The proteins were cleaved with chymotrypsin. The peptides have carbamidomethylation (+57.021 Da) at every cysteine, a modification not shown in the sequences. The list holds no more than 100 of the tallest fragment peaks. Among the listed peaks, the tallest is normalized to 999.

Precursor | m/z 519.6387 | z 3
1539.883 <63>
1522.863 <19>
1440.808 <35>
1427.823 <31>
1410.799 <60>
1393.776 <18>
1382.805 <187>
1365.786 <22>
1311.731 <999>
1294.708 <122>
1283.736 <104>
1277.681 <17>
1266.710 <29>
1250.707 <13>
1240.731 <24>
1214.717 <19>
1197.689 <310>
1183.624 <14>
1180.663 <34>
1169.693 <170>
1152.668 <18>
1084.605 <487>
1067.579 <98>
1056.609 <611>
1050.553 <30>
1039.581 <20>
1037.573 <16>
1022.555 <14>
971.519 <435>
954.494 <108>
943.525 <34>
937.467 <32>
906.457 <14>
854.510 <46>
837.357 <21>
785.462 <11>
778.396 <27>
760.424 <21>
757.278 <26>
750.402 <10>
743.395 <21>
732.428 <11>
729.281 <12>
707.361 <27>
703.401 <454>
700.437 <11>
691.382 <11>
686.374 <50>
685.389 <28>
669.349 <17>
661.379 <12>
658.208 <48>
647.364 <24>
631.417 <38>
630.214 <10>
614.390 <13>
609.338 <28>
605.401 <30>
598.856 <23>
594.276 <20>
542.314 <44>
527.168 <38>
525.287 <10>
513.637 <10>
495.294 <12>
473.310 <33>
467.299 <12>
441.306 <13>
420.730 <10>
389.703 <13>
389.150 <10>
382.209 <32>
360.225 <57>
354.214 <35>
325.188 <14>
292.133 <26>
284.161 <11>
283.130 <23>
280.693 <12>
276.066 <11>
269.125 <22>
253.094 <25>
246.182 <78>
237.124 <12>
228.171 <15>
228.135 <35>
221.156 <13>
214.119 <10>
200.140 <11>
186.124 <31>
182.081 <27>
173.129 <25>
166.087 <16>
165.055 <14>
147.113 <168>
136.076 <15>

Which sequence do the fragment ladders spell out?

The precursor, m/z 519.6387 with charge state 3+, has neutral mass 1555.894 Da.

Reading the y ions from the C-terminus, with water plus a proton (19.018) as the start:
y1 147.113: +128.095 = K
y2 246.182: +99.069 = V
y3 360.225: +114.043 = N
y4 473.310: +113.085 = L/I
y6 700.437: +227.127 = tentatively A + R, or L/I + N, or Q + V, order unknown
y8 854.510: +154.073 = tentatively G + P, order unknown
Remaining mass between the last y ion and MH+: 702.39 = a gap, left open

The b ions, taken from the N-terminus, build up from a proton (1.007):
b? 441.306: +440.299 = a gap, left open
b? 703.401: +262.095 = tentatively D + F, or M + M, order unknown
b? 760.424: +57.023 = G
b? 971.519: +211.095 = tentatively N + P, order unknown
b? 1084.605: +113.086 = L/I
b? 1197.689: +113.084 = L/I
b? 1311.731: +114.042 = N
b? 1410.799: +99.068 = V
Subtracting water and the last b ion from MH+: 128.09 = K

Between the cleavages of b 760.424 and y 700.437, by the precursor mass: 97.05 = P
Between the cleavages of b 971.519 and y 700.437, by the precursor mass: 114.05 = N

Partial sequence: {440.299}{262.095}GPNLLNVK. Leu and Ile weigh the same, so both are written L.

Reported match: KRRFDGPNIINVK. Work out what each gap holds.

KRR accounts for the 440.299 gap (calc. 440.297).
FD accounts for the 262.095 gap (calc. 262.095).
Peptide mass: 1555.895 Da (calculated).

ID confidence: 0.99
Labelled peaks:
mz,ion
147.113,y_1
186.124,int NV-CO
200.140,int NI-CO
214.119,int NV
221.156,b_3++
228.135,int NI
228.171,y_2-H2O
246.182,y_2
269.125,int GPN
325.188,int PNI
360.225,y_3
382.209,int GPNI
420.730,b_7-NH3++
441.306,b_3
473.310,y_4
513.637,parent-H2O+++
647.364,b_11-H2O++
685.389,b_5-H2O
686.374,b_5-NH3
700.437,y_6
703.401,b_5
732.428,a_6
743.395,b_6-NH3
760.424,b_6
854.510,y_8
943.525,a_8
954.494,b_8-NH3
971.519,b_8
1056.609,a_9
1067.579,b_9-NH3
1084.605,b_9
1169.693,a_10
1180.663,b_10-NH3
1197.689,b_10
1283.736,a_11
1294.708,b_11-NH3
1311.731,b_11
1382.805,a_12
1393.776,b_12-NH3
1410.799,b_12